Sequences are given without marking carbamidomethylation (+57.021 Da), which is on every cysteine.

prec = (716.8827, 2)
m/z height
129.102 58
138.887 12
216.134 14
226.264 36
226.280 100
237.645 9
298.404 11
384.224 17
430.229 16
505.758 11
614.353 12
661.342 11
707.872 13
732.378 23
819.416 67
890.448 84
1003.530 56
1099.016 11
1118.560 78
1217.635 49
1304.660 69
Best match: KSVDLASAQCVVR
Conf.: 0.99
Chemical formula: C59H105N19O20S
Theoretical neutral mass: 1431.7504 Da
Mass error: +0.3 ppm
Share of listed intensity explained: 65%
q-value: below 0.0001
Residues the ladder does not order: Q9-R13
Interpreted peaks:
216.134 → b2
430.229 → b4
614.353 → b6
661.342 → y5
707.872 → precursor-H2O²⁺
732.378 → y6
819.416 → y7
890.448 → y8
1003.530 → y9
1118.560 → y10
1217.635 → y11
1304.660 → y12

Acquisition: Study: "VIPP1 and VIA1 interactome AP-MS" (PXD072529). Species in the dataset: Synechocystis sp. PCC 6803 and Chlamydomonas reinhardtii. The sample: extract: co-immunoprecipitation eluate, in-gel trypsin digest. Protein cleavage by trypsin. Precursor fragmentation: HCD.